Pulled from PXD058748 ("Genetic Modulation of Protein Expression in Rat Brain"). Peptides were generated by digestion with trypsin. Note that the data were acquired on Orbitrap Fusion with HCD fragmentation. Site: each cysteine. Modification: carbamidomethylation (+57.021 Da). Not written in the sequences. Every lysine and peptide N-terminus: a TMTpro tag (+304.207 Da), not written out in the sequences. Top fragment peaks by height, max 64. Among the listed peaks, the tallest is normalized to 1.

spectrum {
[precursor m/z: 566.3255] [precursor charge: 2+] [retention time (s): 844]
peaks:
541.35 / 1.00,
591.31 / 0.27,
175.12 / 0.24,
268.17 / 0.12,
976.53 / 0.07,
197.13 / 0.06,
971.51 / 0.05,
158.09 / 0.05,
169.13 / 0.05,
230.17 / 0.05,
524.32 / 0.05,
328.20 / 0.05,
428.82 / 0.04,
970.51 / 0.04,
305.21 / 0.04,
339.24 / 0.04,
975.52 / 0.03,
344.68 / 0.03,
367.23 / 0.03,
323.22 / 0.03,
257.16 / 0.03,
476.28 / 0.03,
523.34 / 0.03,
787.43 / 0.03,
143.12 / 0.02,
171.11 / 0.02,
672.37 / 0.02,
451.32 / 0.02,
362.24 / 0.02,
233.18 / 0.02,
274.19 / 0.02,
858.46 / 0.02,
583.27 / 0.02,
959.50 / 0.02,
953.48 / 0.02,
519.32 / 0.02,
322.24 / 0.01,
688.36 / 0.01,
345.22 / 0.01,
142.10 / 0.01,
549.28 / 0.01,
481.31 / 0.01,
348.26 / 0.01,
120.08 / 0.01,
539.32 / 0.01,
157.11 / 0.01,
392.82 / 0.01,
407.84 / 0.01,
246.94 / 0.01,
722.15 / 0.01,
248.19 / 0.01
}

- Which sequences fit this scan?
  GNDPVAVR 99%

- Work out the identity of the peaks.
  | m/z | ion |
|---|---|
| 541.35 | y5 |
| 591.31 | b3 |
| 175.12 | y1 |
| 268.17 | internal PVA |
| 197.13 | internal PV |
| 158.09 | y1-NH3 |
| 169.13 | internal PV-CO |
| 524.32 | y5-NH3 |
| 328.20 | y3-NH3 |
| 305.21 | cleaved tag |
| 367.23 | internal PVAV |
| 257.16 | y2-NH3 |
| 476.28 | b2 |
| 787.43 | b5 |
| 143.12 | internal VA-CO |
| 171.11 | internal VA |
| 362.24 | b1 |
| 274.19 | y2 |
| 858.46 | b6 |
| 688.36 | b4 |
| 345.22 | y3 |
| 157.11 | y1-H2O |

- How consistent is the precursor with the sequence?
  Calculated m/z 566.3257 implies an error of -0.4 ppm.

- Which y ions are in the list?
  y1, y2, y3 and y5.